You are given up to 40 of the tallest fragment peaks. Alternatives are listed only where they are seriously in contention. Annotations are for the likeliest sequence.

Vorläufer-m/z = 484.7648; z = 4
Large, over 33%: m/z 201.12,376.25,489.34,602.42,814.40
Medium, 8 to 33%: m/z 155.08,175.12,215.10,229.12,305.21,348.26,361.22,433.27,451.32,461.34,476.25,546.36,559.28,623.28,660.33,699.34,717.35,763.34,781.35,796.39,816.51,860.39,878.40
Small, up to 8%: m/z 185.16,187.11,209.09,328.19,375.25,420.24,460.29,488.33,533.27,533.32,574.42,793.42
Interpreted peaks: 175.12 [y1]; 361.22 [y3]; 476.25 [y4]; 623.28 [y5]; 781.35 [y7]; 878.40 [y8]; 376.25 [b1]; 489.34 [b2]; 602.42 [b3]; 816.51 [b5]; 559.28 [y5-CH4SO]; 660.33 [y6-CH4SO]; 717.35 [y7-CH4SO]; 763.34 [y7-H2O]; 814.40 [y8-CH4SO]; 860.39 [y8-H2O]; 348.26 [a1]; 461.34 [a2]; 574.42 [a3]; 155.08 [int(PG)]; 187.11 [int(SV)]; 201.12 [int(DL-CO)]; 215.10 [int(VD)]; 229.12 [int(DL)]; 328.19 [int(LVD)]; 305.21 [whole tag]
Best hit: (tmtpro)-AILVDLEPGTM(ox)DSVR
Reliability: 99%
Alternative assignments: none in contention
Modifications: a TMTpro tag on the N-terminus and oxidation on M11; Chemical formula: C77[13C]7H143N19[15N]2O28S; Mass error: -0.3 ppm; Intensity explained: 84%; Residues whose order the peaks leave open: V4-D5, L6-E7, G9-T10, S13-V14

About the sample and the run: Organism: Rattus norvegicus. Experimental condition: material: hippocampus; time: aged (70 weeks old at start); tmt mix: ethanol gavage and water gavage rats; fraction: 23. The digesting enzyme was trypsin. The data come from Q Exactive HF.